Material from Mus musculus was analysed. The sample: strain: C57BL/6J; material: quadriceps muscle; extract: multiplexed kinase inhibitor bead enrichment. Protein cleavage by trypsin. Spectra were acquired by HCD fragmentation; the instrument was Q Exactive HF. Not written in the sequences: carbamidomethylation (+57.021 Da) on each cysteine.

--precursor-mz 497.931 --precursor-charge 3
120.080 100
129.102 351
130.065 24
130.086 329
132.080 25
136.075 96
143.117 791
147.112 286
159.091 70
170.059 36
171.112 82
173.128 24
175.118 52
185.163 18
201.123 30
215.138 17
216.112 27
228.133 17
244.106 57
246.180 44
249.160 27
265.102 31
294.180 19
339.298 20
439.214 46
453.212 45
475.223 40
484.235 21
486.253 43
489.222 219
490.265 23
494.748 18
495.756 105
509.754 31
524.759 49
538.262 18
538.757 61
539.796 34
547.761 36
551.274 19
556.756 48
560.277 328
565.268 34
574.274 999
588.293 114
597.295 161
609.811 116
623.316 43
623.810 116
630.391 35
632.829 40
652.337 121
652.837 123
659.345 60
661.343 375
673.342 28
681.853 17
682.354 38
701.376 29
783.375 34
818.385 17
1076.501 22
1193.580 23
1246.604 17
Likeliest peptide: GIGWVPIGSLEVVK and a calcium ion in place of two protons (+37.947 Da), position not fixed by the fragments (fairly confident, 90%)
From protein: Nebulin (Neb, A0A571BF58)
Residues: 3631-3644
Species: Mus musculus
Observed mass: 1490.771 Da
Ion assignments: y_1-H2O (129.102) | y_1-NH3 (130.086) | a_2 (143.117) | y_1 (147.112) | imm W (159.091) | b_2 (171.112) | y_3++ (173.128) | b_3 (228.133) | y_2 (246.180) | y_9++ (490.265) | y_10++ (539.796) | y_11++ (632.829) | y_12-H2O++ (652.337) | y_12-NH3++ (652.837) | y_12++ (661.343) | b_12 (1246.604)